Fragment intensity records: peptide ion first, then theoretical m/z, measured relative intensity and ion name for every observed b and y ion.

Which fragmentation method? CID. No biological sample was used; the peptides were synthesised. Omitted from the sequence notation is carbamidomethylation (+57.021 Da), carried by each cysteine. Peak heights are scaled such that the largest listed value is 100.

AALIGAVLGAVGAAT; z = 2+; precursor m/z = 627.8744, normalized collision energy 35
```
- "191.103","3" = y(2)
- "256.166","9" = b(3)
- "262.140","2" = y(3)
- "319.161","12" = y(4)
- "369.250","14" = b(4)
- "418.230","11" = y(5)
- "426.271","5" = b(5)
- "489.267","5" = y(6)
- "497.308","28" = b(6)
- "546.288","37" = y(7)
- "596.377","66" = b(7)
- "659.372","52" = y(8)
- "709.461","100" = b(8)
- "758.441","29" = y(9)
- "766.482","23" = b(9)
- "829.478","3" = y(10)
- "837.519","31" = b(10)
- "886.499","17" = y(11)
- "936.588","57" = b(11)
- "993.609","21" = b(12)
- "999.583","11" = y(12)
- "1064.646","29" = b(13)
- "1112.667","1" = y(13)
- "1135.683","19" = b(14)
- "1183.704","1" = y(14)
```

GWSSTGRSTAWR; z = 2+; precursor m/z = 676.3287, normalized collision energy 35
```
- "244.108","26" = b(2)
- "331.140","9" = b(3)
- "361.198","16" = y(2)
- "366.675","2" = b(7)²⁺
- "410.191","1" = b(8)²⁺
- "417.222","4" = y(7)²⁺
- "418.172","2" = b(4)
- "432.235","16" = y(3)
- "467.746","13" = y(8)²⁺
- "496.233","4" = b(10)²⁺
- "511.262","18" = y(9)²⁺
- "519.220","6" = b(5)
- "533.283","17" = y(4)
- "554.778","15" = y(10)²⁺
- "576.241","18" = b(6)
- "589.273","2" = b(11)²⁺
- "620.315","60" = y(5)
- "647.818","45" = y(11)²⁺
- "732.342","25" = b(7)
- "776.416","2" = y(6)
- "819.374","9" = b(8)
- "833.438","4" = y(7)
- "920.422","11" = b(9)
- "934.485","10" = y(8)
- "991.459","55" = b(10)
- "1021.517","3" = y(9)
- "1108.549","5" = y(10)
- "1177.538","100" = b(11)
- "1294.629","1" = y(11)
```

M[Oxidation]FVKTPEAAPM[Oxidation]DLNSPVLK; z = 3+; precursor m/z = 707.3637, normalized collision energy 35
```
- "260.197","1" = y(2)
- "272.179","1" = y(5)²⁺
- "295.111","1" = b(2)
- "312.165","1" = b(5)²⁺
- "329.200","1" = y(6)²⁺
- "359.265","1" = y(3)
- "394.180","1" = b(3)
- "425.212","1" = b(7)²⁺
- "443.256","1" = y(8)²⁺
- "456.318","4" = y(4)
- "460.731","2" = b(8)²⁺
- "496.250","12" = b(9)²⁺
- "516.773","1" = y(9)²⁺
- "522.274","1" = b(4)
- "543.350","4" = y(5)
- "544.776","2" = b(10)²⁺
- "565.300","100" = y(10)²⁺
- "600.818","6" = y(11)²⁺
- "618.294","3" = b(11)²⁺
- "623.322","2" = b(5)
- "636.337","3" = y(12)²⁺
- "657.393","6" = y(6)
- "675.807","10" = b(12)²⁺
- "720.375","1" = b(6)
- "732.349","3" = b(13)²⁺
- "749.385","1" = y(14)²⁺
- "770.477","3" = y(7)
- "799.908","2" = y(15)²⁺
- "832.887","7" = b(15)²⁺
- "849.417","2" = b(7)
- "863.956","4" = y(16)²⁺
- "881.413","1" = b(16)²⁺
- "885.504","3" = y(8)
- "913.490","3" = y(17)²⁺
- "920.455","4" = b(8)
- "930.947","4" = b(17)²⁺
- "987.489","12" = b(18)²⁺
- "991.492","38" = b(9)
- "1032.539","2" = y(9)
- "1088.544","1" = b(10)
- "1129.592","9" = y(10)
- "1200.629","1" = y(11)
- "1235.580","1" = b(11)
- "1271.666","1" = y(12)
- "1350.607","1" = b(12)
- "1497.762","1" = y(14)
```

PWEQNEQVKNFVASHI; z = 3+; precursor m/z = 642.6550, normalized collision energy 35
```
- "214.119","1" = y(4)²⁺
- "269.161","6" = y(2)
- "284.139","16" = b(2)
- "337.187","1" = y(6)²⁺
- "356.193","7" = y(3)
- "394.208","1" = y(7)²⁺
- "413.182","8" = b(3)
- "427.230","9" = y(4)
- "458.256","5" = y(8)²⁺
- "507.790","8" = y(9)²⁺
- "526.298","10" = y(5)
- "541.241","7" = b(4)
- "570.278","3" = b(9)²⁺
- "627.299","18" = b(10)²⁺
- "636.341","1" = y(11)²⁺
- "655.283","3" = b(5)
- "673.367","7" = y(6)
- "693.362","8" = y(12)²⁺
- "700.833","6" = b(11)²⁺
- "750.367","6" = b(12)²⁺
- "757.392","21" = y(13)²⁺
- "784.326","8" = b(6)
- "787.410","20" = y(7)
- "821.913","100" = y(14)²⁺
- "829.402","9" = b(14)²⁺
- "897.932","9" = b(15)²⁺
- "912.385","9" = b(7)
- "914.952","48" = y(15)²⁺
- "1011.453","11" = b(8)
- "1014.573","2" = y(9)
- "1139.548","2" = b(9)
- "1142.632","1" = y(10)
- "1253.591","1" = b(10)
- "1271.674","1" = y(11)
- "1385.717","1" = y(12)
- "1400.659","1" = b(11)
- "1513.776","1" = y(13)
```

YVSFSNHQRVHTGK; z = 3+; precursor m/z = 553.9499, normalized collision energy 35
```
- "204.134","2" = y(2)
- "221.624","1" = y(4)²⁺
- "263.139","100" = b(2)
- "271.158","1" = y(5)²⁺
- "305.182","7" = y(3)
- "349.209","2" = y(6)²⁺
- "350.171","14" = b(3)
- "413.238","10" = y(7)²⁺
- "418.190","1" = b(7)²⁺
- "442.241","3" = y(4)
- "481.768","6" = y(8)²⁺
- "482.220","5" = b(8)²⁺
- "497.239","4" = b(4)
- "538.789","21" = y(9)²⁺
- "541.309","4" = y(5)
- "560.270","2" = b(9)²⁺
- "584.271","2" = b(5)
- "609.804","2" = b(10)²⁺
- "655.839","53" = y(11)²⁺
- "678.334","17" = b(11)²⁺
- "697.410","3" = y(6)
- "748.889","84" = y(13)²⁺
- "757.368","26" = b(13)²⁺
- "825.469","2" = y(7)
- "835.373","5" = b(7)
- "962.528","1" = y(8)
- "963.432","1" = b(8)
- "1076.571","1" = y(9)
- "1163.603","1" = y(10)
- "1218.601","1" = b(10)
```

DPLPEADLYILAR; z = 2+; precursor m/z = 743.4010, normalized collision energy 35
```
- "213.087","1" = b(2)
- "246.156","2" = y(2)
- "326.171","22" = b(3)
- "359.240","4" = y(3)
- "423.224","1" = b(4)
- "432.253","1" = y(7)²⁺
- "472.324","5" = y(4)
- "532.293","1" = y(9)²⁺
- "552.266","2" = b(5)
- "580.819","78" = y(10)²⁺
- "623.304","4" = b(6)
- "635.388","6" = y(5)
- "637.361","50" = y(11)²⁺
- "685.888","4" = y(12)²⁺
- "748.472","1" = y(6)
- "851.415","3" = b(8)
- "863.499","7" = y(7)
- "934.536","6" = y(8)
- "1014.478","3" = b(9)
- "1063.578","6" = y(9)
- "1127.562","3" = b(10)
- "1160.631","100" = y(10)
- "1240.646","2" = b(11)
- "1273.715","2" = y(11)
- "1311.683","1" = b(12)
```

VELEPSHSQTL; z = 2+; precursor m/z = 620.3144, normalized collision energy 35
```
- "229.118","20" = b(2)
- "233.150","7" = y(2)
- "293.153","1" = y(5)²⁺
- "342.202","17" = b(3)
- "361.208","1" = y(3)
- "385.196","5" = y(7)²⁺
- "396.698","1" = b(7)²⁺
- "440.214","1" = b(8)²⁺
- "448.240","3" = y(4)
- "471.245","44" = b(4)
- "504.243","3" = b(9)²⁺
- "506.259","32" = y(9)²⁺
- "554.767","70" = b(10)²⁺
- "568.298","2" = b(5)
- "570.780","5" = y(10)²⁺
- "585.299","5" = y(5)
- "655.330","1" = b(6)
- "672.331","2" = y(6)
- "769.384","100" = y(7)
- "792.389","7" = b(7)
- "879.421","2" = b(8)
- "898.427","20" = y(8)
- "1007.479","13" = b(9)
- "1011.511","23" = y(9)
- "1108.527","2" = b(10)
- "1140.553","1" = y(10)
```